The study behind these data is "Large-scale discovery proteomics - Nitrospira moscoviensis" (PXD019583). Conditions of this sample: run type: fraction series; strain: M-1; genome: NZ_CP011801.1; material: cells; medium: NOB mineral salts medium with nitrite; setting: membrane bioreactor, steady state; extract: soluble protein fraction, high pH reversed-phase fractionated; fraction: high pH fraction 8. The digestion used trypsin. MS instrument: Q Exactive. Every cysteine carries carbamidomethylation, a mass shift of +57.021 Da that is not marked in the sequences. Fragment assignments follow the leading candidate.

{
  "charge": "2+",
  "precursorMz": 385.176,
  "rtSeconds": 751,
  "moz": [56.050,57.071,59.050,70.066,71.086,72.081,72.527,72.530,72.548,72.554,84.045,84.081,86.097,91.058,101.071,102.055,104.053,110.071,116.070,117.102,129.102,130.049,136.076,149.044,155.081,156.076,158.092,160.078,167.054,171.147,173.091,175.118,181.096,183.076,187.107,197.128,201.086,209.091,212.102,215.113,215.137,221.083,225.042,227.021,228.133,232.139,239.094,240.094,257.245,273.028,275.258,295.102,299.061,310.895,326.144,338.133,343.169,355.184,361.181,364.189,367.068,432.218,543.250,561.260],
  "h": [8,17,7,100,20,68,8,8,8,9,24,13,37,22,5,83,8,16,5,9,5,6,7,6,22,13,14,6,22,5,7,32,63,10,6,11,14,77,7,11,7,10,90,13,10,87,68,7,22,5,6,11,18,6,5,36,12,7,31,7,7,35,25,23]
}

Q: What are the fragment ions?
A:
70.066 → immonium P
232.139 → y2
102.055 → immonium E
209.091 → b2
181.096 → a2
338.133 → b3
432.218 → y4
175.118 → y1
361.181 → y3
543.250 → y5-H2O
84.045 → a1
561.260 → y5
201.086 → EA internal
158.092 → y1-NH3
343.169 → y3-H2O
215.113 → y2-NH3
183.076 → EA-H2O internal
173.091 → EA-CO internal
101.071 → immonium Q

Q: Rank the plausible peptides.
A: (pyro)-QPEAEGR [99%]

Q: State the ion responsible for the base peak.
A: Assignment for m/z 70.066: immonium P, i.e. the immonium ion of proline.

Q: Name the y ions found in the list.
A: y1, y2, y3, y4 and y5.

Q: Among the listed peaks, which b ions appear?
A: b2 and b3.